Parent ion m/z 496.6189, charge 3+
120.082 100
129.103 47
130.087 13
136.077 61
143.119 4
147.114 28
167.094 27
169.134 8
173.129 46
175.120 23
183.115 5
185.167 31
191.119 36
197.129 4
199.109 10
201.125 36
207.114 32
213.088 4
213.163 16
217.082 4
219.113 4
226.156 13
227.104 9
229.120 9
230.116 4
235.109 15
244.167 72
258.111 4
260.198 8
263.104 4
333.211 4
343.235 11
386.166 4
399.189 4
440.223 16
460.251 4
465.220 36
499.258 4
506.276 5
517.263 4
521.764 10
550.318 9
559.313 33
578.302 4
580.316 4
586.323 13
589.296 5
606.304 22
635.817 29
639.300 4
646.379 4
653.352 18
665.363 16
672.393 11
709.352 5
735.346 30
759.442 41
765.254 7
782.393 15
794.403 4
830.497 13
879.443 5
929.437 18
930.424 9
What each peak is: 129.103 (y1-H2O), 130.087 (y1-NH3), 147.114 (y1), 185.167 (a2), 213.163 (b2), 226.156 (y2-H2O), 230.116 (internal TGA), 244.167 (y2), 343.235 (y3), 559.313 (y5), 586.323 (y12-NH3++), 672.393 (y6), 759.442 (y7)
Top hit: IVSSTGALSLSEVPK
Confidence: 0.90
Modified residues: none
Elemental formula: C65H114N16O23
Calculated monoisotopic mass: 1486.8243 Da
Intensity explained: 30%
Backbone bonds with an ion: 7 of 14
Order not shown by the fragments: I1-V2, S3-L8, S11-E12

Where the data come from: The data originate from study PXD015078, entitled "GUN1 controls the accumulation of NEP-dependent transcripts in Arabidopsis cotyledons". Source species: Arabidopsis thaliana. Conditions of this sample: strain: Col-0; genotype: wild type; material: seedlings (cotyledons); treatment: lincomycin; time: 6 days after sowing; extract: soluble protein fraction. Proteins were proteolysed with trypsin. MS instrument: Q Exactive.